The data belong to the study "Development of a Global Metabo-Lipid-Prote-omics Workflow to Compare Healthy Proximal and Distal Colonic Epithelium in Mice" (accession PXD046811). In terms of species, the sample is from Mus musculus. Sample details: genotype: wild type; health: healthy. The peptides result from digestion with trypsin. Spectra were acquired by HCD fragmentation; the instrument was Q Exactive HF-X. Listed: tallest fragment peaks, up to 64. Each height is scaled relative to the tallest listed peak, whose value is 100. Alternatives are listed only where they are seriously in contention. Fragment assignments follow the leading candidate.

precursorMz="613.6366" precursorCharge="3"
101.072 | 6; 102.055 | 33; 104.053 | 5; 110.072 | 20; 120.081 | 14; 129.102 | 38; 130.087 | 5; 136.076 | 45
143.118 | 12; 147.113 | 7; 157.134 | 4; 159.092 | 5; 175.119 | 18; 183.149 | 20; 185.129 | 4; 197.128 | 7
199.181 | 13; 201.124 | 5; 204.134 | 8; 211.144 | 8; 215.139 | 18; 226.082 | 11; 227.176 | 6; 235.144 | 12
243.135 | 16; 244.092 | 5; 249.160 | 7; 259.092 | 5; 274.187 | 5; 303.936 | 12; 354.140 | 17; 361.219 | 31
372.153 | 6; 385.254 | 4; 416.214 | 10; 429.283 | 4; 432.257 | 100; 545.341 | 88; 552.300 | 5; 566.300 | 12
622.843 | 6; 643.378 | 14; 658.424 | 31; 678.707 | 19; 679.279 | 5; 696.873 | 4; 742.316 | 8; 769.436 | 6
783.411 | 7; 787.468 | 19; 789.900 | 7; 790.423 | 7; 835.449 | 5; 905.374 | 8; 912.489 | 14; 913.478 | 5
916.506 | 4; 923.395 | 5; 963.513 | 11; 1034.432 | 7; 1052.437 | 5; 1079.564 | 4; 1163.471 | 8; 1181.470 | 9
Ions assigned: [(432.257, "y4+"), (545.341, "y5+"), (136.076, "immonium Y"), (102.055, "a1+"), (361.219, "y3+"), (658.424, "y6+"), (787.468, "y7+"), (175.119, "y1+"), (215.139, "EL-CO internal"), (354.140, "b3-H2O+"), (243.135, "EL internal"), (199.181, "LL-CO internal"), (226.082, "b2-H2O+"), (1181.470, "b9+"), (1163.471, "b9-H2O+"), (905.374, "b7-H2O+"), (742.316, "b6-H2O+"), (789.900, "y13-NH3++"), (1034.432, "b8-H2O+"), (227.176, "LL internal"), (101.072, "immonium Q"), (372.153, "b3+"), (259.092, "EE internal"), (244.092, "b2+"), (923.395, "b7+"), (104.053, "immonium M"), (274.187, "y2+"), (1052.437, "b8+"), (1079.564, "y9+"), (916.506, "y8+"), (157.134, "LA-CO internal"), (185.129, "LA internal")]
Possible sequences: {"ENQMKEYEELLASVR": 0.99}
Modifications: none; Molecular formula: C78H127N21O28S; Precursor error: -0.0 ppm; Matched intensity: 64%; Cleavages seen: 11 of 14; Species: Mus musculus